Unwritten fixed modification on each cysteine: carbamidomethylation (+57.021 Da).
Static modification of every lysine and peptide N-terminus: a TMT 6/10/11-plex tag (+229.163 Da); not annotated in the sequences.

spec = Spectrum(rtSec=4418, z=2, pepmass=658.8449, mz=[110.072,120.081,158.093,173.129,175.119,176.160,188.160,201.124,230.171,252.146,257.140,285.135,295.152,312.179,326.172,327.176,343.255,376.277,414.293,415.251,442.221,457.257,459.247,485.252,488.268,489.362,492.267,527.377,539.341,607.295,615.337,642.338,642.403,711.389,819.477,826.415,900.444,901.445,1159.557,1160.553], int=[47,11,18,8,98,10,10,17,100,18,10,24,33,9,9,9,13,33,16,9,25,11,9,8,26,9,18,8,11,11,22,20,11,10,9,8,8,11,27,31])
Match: SGNPWEIER
Conf.: 0.60
Lower-ranked matches: something unlisted 0.40
Precursor neutral mass: 1315.675 Da
Marked peaks: tag ion (230.171); y1 (175.119); b3 (488.268); y1-NH3 (158.093); b6 (900.444)

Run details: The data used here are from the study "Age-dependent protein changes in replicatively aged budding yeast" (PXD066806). Biological source: Saccharomyces cerevisiae. Experimental condition: strain: BY4743 (diploid); material: isolated nuclei. The sample was digested using trypsin. The peptides were measured on Q Exactive.